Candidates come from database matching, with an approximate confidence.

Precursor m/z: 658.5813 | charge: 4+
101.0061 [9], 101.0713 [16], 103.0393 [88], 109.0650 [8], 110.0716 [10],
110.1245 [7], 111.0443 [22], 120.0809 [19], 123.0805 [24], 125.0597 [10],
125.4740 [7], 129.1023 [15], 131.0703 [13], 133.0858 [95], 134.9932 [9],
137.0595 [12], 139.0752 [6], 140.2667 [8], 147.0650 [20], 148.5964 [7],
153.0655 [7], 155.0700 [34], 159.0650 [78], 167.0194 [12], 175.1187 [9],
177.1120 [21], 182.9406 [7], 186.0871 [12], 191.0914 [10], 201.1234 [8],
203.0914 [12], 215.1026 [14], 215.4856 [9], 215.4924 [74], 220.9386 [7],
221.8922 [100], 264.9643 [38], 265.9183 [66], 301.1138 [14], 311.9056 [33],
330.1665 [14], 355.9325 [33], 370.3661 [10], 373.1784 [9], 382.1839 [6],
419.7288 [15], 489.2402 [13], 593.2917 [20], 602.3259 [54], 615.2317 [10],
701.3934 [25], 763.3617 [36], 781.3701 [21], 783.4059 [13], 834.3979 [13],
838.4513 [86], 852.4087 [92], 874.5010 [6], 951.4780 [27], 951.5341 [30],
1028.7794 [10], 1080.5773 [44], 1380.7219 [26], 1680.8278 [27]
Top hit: KSETFSTAVDGQSNVEIHVLQGER - 99%
PTMs: none
Formula: C111H179N33O41
Monoisotopic mass: 2630.2936 Da
Precursor error: +0.9 ppm
Explained intensity: 39%
Backbone bonds with an ion: 13 of 23
Protein match: Chaperone protein DnaK2 (dnaK2, P22358)
Protein positions: 417-440
Organism: Synechocystis sp.
Order not shown by the fragments: K1-F5, S6-T7, G11-Q12, S13-V15, Q21-E23
Annotated peaks:
* 101.0713 = immonium Q
* 110.0716 = immonium H
* 120.0809 = immonium F
* 175.1187 = y1+
* 215.1026 = b4-NH3++
* 301.1138 = DGQ internal
* 382.1839 = b7-H2O++
* 419.7288 = y7++
* 489.2402 = y4+
* 593.2917 = b5+
* 602.3259 = y5+
* 701.3934 = y6+
* 763.3617 = b7-H2O+
* 781.3701 = b7+
* 783.4059 = y14++
* 834.3979 = b8-H2O+
* 838.4513 = y7+
* 852.4087 = b8+
* 951.4780 = b9+
* 951.5341 = y8+
* 1080.5773 = y9+
* 1380.7219 = y12+
* 1680.8278 = y15+

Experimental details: The sample was obtained from Synechocystis sp. PCC 6803. Recorded for this sample: strain: PCC 6803; material: cells; genotype: wild type with plasmid pVZ322S expressing Slr1079-3xFLAG; treatment: bait: Slr1079-3xFLAG; time: 24 h after rhamnose induction; medium: CD medium (high-density cultivation); extract: anti-FLAG co-immunoprecipitation eluate. enzyme=trypsin. Data acquired on Q Exactive HF. Fragments with a clear isotope pattern were recalculated as singly charged ions.